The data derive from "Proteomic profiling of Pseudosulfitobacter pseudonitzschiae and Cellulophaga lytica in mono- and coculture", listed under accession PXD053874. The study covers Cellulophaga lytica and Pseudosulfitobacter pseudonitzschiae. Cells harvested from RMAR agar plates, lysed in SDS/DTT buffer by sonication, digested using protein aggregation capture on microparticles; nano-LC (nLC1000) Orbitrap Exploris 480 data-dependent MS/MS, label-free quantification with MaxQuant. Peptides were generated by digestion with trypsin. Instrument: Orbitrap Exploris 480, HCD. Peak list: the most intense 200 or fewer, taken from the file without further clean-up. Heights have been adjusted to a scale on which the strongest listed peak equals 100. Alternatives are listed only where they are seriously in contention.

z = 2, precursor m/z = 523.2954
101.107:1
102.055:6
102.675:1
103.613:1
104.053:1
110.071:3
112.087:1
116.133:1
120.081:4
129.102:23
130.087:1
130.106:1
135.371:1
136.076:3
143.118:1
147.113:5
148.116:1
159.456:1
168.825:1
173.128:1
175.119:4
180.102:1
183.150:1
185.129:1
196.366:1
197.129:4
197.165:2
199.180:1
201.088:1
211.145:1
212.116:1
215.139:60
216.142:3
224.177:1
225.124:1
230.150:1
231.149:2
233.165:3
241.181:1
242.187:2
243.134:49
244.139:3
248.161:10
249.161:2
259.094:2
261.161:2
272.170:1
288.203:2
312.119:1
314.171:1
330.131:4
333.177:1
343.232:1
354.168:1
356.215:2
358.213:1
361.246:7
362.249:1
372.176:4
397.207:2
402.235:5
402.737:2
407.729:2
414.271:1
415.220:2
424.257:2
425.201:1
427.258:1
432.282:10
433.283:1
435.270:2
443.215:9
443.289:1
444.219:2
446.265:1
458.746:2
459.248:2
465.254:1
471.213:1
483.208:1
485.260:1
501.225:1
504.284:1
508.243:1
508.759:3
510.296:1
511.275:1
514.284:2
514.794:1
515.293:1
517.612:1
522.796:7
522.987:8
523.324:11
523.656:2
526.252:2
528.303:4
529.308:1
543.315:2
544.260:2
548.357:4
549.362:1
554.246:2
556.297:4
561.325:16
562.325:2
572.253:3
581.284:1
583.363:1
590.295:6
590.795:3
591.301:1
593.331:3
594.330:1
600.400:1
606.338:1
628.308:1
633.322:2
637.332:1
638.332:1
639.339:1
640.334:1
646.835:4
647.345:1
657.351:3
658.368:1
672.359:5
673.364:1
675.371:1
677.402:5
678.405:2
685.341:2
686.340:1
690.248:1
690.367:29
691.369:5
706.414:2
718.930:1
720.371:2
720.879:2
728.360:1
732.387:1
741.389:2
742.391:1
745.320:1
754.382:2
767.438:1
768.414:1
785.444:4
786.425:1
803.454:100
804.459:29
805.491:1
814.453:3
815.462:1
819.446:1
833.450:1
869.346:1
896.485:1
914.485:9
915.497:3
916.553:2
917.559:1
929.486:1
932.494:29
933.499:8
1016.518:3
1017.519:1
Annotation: 147.113 -> y1; 248.161 -> y2; 361.246 -> y3; 432.282 -> y4; 561.325 -> y5; 690.367 -> y6; 803.454 -> y7; 932.494 -> y8; 243.134 -> b2; 356.215 -> b3; 485.260 -> b4; 685.341 -> b6; 129.102 -> y1-H2O; 130.087 -> y1-NH3; 230.150 -> y2-H2O; 343.232 -> y3-H2O; 414.271 -> y4-H2O; 543.315 -> y5-H2O; 672.359 -> y6-H2O; 785.444 -> y7-H2O; 786.425 -> y7-NH3; 914.485 -> y8-H2O; 225.124 -> b2-H2O; 215.139 -> a2; 657.351 -> a6; 514.284 -> p-H2O(2+); 185.129 -> internal-AL; 201.088 -> internal-EA; 259.094 -> internal-EE; 312.119 -> internal-EEA-H2O; 314.171 -> internal-EAL; 330.131 -> internal-EEA; 354.168 -> internal-ELE-H2O; 372.176 -> internal-ELE; 415.220 -> internal-EALT; 443.215 -> internal-LEEA; 101.107 -> imm K; 102.055 -> imm E; 130.106 -> y1-H2O 13C; 148.116 -> y1 13C; 216.142 -> a2 13C; 244.139 -> b2 13C; 362.249 -> y3 13C; 433.283 -> y4 13C; 444.219 -> internal-LEEA 13C; 562.325 -> y5 13C; 673.364 -> y6-H2O 13C; 686.340 -> b6 13C; 691.369 -> y6 13C; 804.459 -> y7 13C; 933.499 -> y8 13C
Putative IDs:
#1 LELEEALTK, very strong, 99%
Elemental formula: C46H80N10O17
Precursor error: +5.7 ppm
Explained intensity: 70%
Backbone bonds with an ion: 8 of 8
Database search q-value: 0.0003
Protein: Glutamine--scyllo-inositol transaminase (Celly_3038, F0RDB3)
Location: 40-48
Organism: Cellulophaga lytica
Observed mass: 1044.576 Da
Order not shown by the fragments: none